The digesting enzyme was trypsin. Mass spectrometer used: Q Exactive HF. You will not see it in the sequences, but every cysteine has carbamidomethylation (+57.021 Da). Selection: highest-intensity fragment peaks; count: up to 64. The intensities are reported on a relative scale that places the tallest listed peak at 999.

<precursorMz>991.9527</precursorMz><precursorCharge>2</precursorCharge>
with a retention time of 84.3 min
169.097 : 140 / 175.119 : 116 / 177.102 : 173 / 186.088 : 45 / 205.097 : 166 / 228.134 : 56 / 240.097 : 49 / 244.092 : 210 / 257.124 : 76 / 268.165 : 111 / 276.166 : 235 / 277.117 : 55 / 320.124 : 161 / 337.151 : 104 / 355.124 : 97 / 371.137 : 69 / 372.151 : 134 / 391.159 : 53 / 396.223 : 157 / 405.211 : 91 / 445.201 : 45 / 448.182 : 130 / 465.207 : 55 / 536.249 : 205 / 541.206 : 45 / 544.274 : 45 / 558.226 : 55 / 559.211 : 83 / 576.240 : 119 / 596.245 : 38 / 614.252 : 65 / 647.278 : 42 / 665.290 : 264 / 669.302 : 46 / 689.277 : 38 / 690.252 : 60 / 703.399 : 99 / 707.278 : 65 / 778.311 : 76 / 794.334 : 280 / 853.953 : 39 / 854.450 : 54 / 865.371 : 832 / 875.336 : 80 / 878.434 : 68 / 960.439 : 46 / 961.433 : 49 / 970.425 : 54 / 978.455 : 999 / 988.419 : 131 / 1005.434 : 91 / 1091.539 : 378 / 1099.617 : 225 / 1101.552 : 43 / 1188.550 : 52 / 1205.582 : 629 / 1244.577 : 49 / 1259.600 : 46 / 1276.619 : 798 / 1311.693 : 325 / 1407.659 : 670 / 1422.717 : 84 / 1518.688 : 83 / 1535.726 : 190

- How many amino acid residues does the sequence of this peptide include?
  Residues: 17.

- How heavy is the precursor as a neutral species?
  Multiplying (m/z − 1.00728) by 2 gives a neutral mass of 1981.891 Da.

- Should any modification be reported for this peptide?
  Modifications to report: none.

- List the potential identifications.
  {"GFDQQMANIIAEEMETR": "99%"}

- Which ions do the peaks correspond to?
  y8+	978.455
y7+	865.371
y11+	1276.619
y12+	1407.659
y10+	1205.582
y9+	1091.539
y6+	794.334
y5+	665.290
y2+	276.166
int. DQ	244.092
y4+	536.249
y13+	1535.726
a2+	177.102
b2+	205.097
b3+	320.124
int. DQQ	372.151
b9-NH3+	988.419
b4+	448.182
b5+	576.240
y1+	175.119
y3+	405.211
b5-NH3+	559.211
y13-NH3+	1518.688
b8-NH3+	875.336
int. QQ	257.124
b7+	778.311
b6+	707.278
b6-NH3+	690.252
int. NI	228.134
b5-H2O+	558.226
int. FDQ	391.159
y10-NH3+	1188.550
y8-NH3+	961.433
y11-NH3+	1259.600
y8-H2O+	960.439
int. AN	186.088
y5-H2O+	647.278
b6-H2O+	689.277
Another precursor seems to contribute: FEPAVQPDPWIGVLDATK/2 at m/z 992.02, with b2+ 277.117, b5+ 544.274, y7+ 703.399, y10+ 1099.617, y12+ 1311.693